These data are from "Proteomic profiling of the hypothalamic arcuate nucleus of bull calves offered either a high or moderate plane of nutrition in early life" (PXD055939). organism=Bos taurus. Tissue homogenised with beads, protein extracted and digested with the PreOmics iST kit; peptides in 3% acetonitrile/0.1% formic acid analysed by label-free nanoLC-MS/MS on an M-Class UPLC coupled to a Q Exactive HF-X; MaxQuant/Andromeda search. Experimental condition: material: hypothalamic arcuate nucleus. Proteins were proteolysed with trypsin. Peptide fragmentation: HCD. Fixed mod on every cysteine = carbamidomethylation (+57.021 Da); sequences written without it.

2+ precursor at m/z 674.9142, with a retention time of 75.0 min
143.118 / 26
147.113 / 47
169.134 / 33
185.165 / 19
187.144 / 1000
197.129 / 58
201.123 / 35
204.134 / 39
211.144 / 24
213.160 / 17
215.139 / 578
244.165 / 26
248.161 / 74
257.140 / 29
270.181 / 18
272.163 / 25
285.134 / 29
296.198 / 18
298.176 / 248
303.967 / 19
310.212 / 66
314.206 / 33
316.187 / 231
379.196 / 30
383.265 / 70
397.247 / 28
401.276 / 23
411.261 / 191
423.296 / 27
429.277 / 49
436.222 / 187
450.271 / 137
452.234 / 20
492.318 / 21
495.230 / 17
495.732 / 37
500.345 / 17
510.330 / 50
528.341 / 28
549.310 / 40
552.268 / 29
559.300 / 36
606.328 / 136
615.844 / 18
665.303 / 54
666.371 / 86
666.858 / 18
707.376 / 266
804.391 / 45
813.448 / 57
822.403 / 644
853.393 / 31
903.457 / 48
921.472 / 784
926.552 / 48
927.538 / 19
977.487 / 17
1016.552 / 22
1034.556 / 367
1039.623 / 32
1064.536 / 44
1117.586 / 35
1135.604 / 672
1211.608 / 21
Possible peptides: {"LPVILSSAGPVAPK": "strong, 90%"}
Chemical formula: C63H109N15O17; Calculated monoisotopic mass: 1347.8126 Da; Error: +0.9 ppm; Intensity explained: 8%; Bonds covered: 6 of 13; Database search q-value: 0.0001; From protein: Paladin (PALD1, A0A3Q1N7G2); Precursor neutral mass: 1347.814 Da; Residues whose order the peaks leave open: L1-P2, S6-A12
What each peak is:
143.118 / 26 <n/a>
147.113 / 47 <y1>
169.134 / 33 <n/a>
185.165 / 19 <n/a>
187.144 / 1000 <n/a>
197.129 / 58 <n/a>
201.123 / 35 <n/a>
204.134 / 39 <n/a>
211.144 / 24 <b2>
213.160 / 17 <n/a>
215.139 / 578 <n/a>
244.165 / 26 <y2>
248.161 / 74 <n/a>
257.140 / 29 <n/a>
270.181 / 18 <n/a>
272.163 / 25 <n/a>
285.134 / 29 <n/a>
296.198 / 18 <n/a>
298.176 / 248 <y3-17>
303.967 / 19 <n/a>
310.212 / 66 <b3>
314.206 / 33 <n/a>
316.187 / 231 <n/a>
379.196 / 30 <n/a>
383.265 / 70 <n/a>
397.247 / 28 <y4-17>
401.276 / 23 <n/a>
411.261 / 191 <n/a>
423.296 / 27 <b4>
429.277 / 49 <n/a>
436.222 / 187 <n/a>
450.271 / 137 <n/a>
452.234 / 20 <n/a>
492.318 / 21 <n/a>
495.230 / 17 <n/a>
495.732 / 37 <n/a>
500.345 / 17 <n/a>
510.330 / 50 <n/a>
528.341 / 28 <n/a>
549.310 / 40 <n/a>
552.268 / 29 <n/a>
559.300 / 36 <n/a>
606.328 / 136 <n/a>
615.844 / 18 <n/a>
665.303 / 54 <n/a>
666.371 / 86 <n/a>
666.858 / 18 <n/a>
707.376 / 266 <n/a>
804.391 / 45 <n/a>
813.448 / 57 <y9>
822.403 / 644 <n/a>
853.393 / 31 <n/a>
903.457 / 48 <n/a>
921.472 / 784 <n/a>
926.552 / 48 <n/a>
927.538 / 19 <n/a>
977.487 / 17 <n/a>
1016.552 / 22 <n/a>
1034.556 / 367 <n/a>
1039.623 / 32 <y11>
1064.536 / 44 <n/a>
1117.586 / 35 <n/a>
1135.604 / 672 <n/a>
1211.608 / 21 <n/a>
Likely also present: TLTIVDTGIGMTK (2+, m/z 675.37): 215.139 = b2, 248.161 = y2, 316.187 = b3, 436.222 = y4, 528.341 = b5, 549.310 = y5, 606.328 = y6, 707.376 = y7, 822.403 = y8, 921.472 = y9, 1034.556 = y10, 1135.604 = y11